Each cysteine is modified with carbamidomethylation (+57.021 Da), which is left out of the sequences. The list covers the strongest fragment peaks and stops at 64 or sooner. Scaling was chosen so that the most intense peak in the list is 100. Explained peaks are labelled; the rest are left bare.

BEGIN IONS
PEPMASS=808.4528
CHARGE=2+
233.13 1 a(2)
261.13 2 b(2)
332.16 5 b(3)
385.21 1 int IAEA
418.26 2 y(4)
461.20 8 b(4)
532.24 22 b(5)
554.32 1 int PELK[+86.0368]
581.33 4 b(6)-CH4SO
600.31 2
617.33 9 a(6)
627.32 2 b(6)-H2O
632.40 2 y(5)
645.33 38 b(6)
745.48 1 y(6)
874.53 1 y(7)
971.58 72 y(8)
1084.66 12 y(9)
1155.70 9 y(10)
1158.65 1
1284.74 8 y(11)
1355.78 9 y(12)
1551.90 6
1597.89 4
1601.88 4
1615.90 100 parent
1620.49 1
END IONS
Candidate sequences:
1) M[+15.9949]IAEAIPELK[+86.0368]ASIK (90%)
Modified residues: oxidation on M1 and hydroxyisobutyrylation on K10
Molecular formula: C72H126N16O23S
Calculated monoisotopic mass: 1614.8902 Da
Explained intensity: 94%
Cleavages seen: 9 of 13
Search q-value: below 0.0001
Species: Mus musculus
Observed mass: 1614.891 Da

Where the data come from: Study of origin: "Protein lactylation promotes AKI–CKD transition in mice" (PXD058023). The sample was prepared from Mus musculus. Digestion: trypsin. The mass spectrometer used for acquisition was timsTOF Pro. Fragment m/z values are singly charged equivalents where a charge could be assigned, and as recorded otherwise.